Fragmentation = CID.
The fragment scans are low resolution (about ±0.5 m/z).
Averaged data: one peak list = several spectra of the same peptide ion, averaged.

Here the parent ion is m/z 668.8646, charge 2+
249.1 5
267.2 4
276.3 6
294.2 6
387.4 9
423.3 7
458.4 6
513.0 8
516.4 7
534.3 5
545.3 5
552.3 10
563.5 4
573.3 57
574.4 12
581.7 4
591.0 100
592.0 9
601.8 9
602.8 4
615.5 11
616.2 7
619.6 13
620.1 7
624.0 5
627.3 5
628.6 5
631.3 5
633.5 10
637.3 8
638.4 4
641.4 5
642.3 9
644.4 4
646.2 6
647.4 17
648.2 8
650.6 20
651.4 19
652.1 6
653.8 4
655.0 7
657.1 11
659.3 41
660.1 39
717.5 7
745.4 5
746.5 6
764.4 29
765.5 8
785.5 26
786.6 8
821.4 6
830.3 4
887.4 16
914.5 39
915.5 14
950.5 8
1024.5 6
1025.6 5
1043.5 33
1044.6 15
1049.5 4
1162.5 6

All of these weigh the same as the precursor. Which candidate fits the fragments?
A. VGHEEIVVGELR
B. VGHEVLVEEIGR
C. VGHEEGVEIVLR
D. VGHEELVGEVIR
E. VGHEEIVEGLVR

D = VGHEELVGEVIR. b and y ion matches: 13 for A, 8 for B, 13 for C, 17 for D and 14 for E.

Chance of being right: 99%
Fragment assignments: [(276.3, "b3-H2O"), (294.2, "b3"), (387.4, "y3"), (423.3, "b4"), (516.4, "y4"), (534.3, "b5-H2O"), (552.3, "b5"), (573.3, "y5"), (574.4, "y5 isotope"), (591.0, "y10++"), (619.6, "y11++"), (637.3, "a6"), (647.4, "b6-H2O"), (746.5, "b7-H2O"), (764.4, "b7"), (765.5, "b7 isotope"), (785.5, "y7"), (786.6, "y7 isotope"), (821.4, "b8"), (914.5, "y8"), (915.5, "y8 isotope"), (950.5, "b9"), (1043.5, "y9"), (1044.6, "y9 isotope"), (1049.5, "b10")]